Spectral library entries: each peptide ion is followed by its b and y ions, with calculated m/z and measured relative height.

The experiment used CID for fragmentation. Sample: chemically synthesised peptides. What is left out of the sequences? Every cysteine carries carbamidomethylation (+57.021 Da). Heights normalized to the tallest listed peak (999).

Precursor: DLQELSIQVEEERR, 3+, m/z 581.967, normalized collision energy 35
- 1413.674 | 2 b12
- 1284.632 | 1 b11
- 1155.589 | 1 b10
- 1058.559 | 1 y8
- 1026.547 | 1 b9
- 945.475 | 2 y7
- 927.478 | 3 b8
- 817.416 | 1 y6
- 814.934 | 8 y13^2
- 799.420 | 8 b7
- 785.391 | 4 b13^2
- 718.348 | 2 y5
- 694.362 | 999 y11^2
- 686.336 | 28 b6
- 629.841 | 375 y10^2
- 599.304 | 70 b5
- 589.305 | 2 y4
- 573.299 | 299 y9^2
- 529.783 | 135 y8^2
- 486.219 | 97 b4
- 473.241 | 56 y7^2
- 460.263 | 4 y3
- 409.212 | 15 y6^2
- 359.678 | 7 y5^2
- 357.177 | 83 b3
- 331.220 | 6 y2
- 295.156 | 6 y4^2
- 229.118 | 133 b2
- 175.119 | 2 y1
- 166.114 | 2 y2^2

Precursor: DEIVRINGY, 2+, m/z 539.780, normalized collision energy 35
- 963.526 | 28 y8
- 897.479 | 440 b8
- 840.457 | 404 b7
- 834.483 | 526 y7
- 726.414 | 308 b6
- 721.399 | 999 y6
- 622.331 | 658 y5
- 613.330 | 263 b5
- 466.230 | 152 y4
- 457.229 | 459 b4
- 449.243 | 476 b8^2
- 420.732 | 11 b7^2
- 417.745 | 308 y7^2
- 363.711 | 2 b6^2
- 361.203 | 23 y6^2
- 358.161 | 589 b3
- 353.146 | 171 y3
- 307.169 | 9 b5^2
- 245.077 | 652 b2
- 239.103 | 238 y2
- 182.081 | 804 y1

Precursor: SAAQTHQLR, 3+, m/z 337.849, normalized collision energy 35
- 782.427 | 1 y6
- 654.368 | 10 y5
- 553.320 | 5 y4
- 462.754 | 89 y8^2
- 459.220 | 2 b5
- 427.236 | 999 y7^2
- 419.214 | 42 b8^2
- 416.262 | 15 y3
- 391.717 | 54 y6^2
- 358.172 | 7 b4
- 327.688 | 59 y5^2
- 288.203 | 18 y2
- 277.164 | 5 y4^2
- 230.114 | 12 b3
- 208.634 | 2 y3^2
- 175.119 | 39 y1
- 159.076 | 144 b2

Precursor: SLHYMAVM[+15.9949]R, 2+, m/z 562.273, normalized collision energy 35
- 949.427 | 26 b8
- 923.423 | 48 y7
- 802.392 | 27 b7
- 786.364 | 370 y6
- 703.323 | 62 b6
- 632.286 | 67 b5
- 623.300 | 197 y5
- 501.246 | 131 b4
- 492.260 | 109 y4
- 462.215 | 999 y7^2
- 421.223 | 73 y3
- 401.699 | 16 b7^2
- 352.165 | 6 b6^2
- 338.182 | 165 b3
- 322.154 | 39 y2
- 312.154 | 1 y5^2
- 251.126 | 34 b4^2
- 201.123 | 7 b2
- 175.119 | 16 y1

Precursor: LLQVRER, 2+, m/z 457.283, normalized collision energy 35
- 800.474 | 20 y6
- 739.446 | 999 b6
- 687.390 | 267 y5
- 610.404 | 258 b5
- 559.331 | 201 y4
- 400.741 | 394 y6^2
- 355.234 | 185 b3
- 344.198 | 389 y5^2
- 305.705 | 108 b5^2
- 304.162 | 268 y2
- 280.169 | 41 y4^2
- 227.175 | 265 b2
- 175.119 | 725 y1

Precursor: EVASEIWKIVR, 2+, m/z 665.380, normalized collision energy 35
- 1200.710 | 25 y10
- 1155.641 | 98 b10
- 1101.641 | 362 y9
- 1056.572 | 82 b9
- 1030.604 | 294 y8
- 943.572 | 225 y7
- 943.488 | 225 b8
- 815.393 | 265 b7
- 814.530 | 445 y6
- 701.446 | 673 y5
- 629.314 | 81 b6
- 600.859 | 317 y10^2
- 578.324 | 1 b10^2
- 551.324 | 999 y9^2
- 528.790 | 13 b9^2
- 516.230 | 195 b5
- 515.806 | 499 y8^2
- 515.366 | 499 y4
- 472.290 | 45 y7^2
- 472.248 | 45 b8^2
- 407.769 | 33 y6^2
- 387.271 | 308 y3
- 387.187 | 308 b4
- 351.227 | 53 y5^2
- 300.155 | 38 b3
- 274.187 | 123 y2
- 229.118 | 48 b2

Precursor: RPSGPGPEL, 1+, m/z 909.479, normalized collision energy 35
- 778.384 | 999 b8
- 753.378 | 272 y8
- 656.325 | 40 y7
- 649.342 | 55 b7
- 569.293 | 132 y6
- 552.289 | 97 b6
- 512.271 | 147 y5
- 495.267 | 16 b5
- 415.219 | 9 y4
- 398.215 | 96 b4
- 358.197 | 35 y3
- 341.193 | 42 b3
- 261.145 | 2 y2
- 254.161 | 59 b2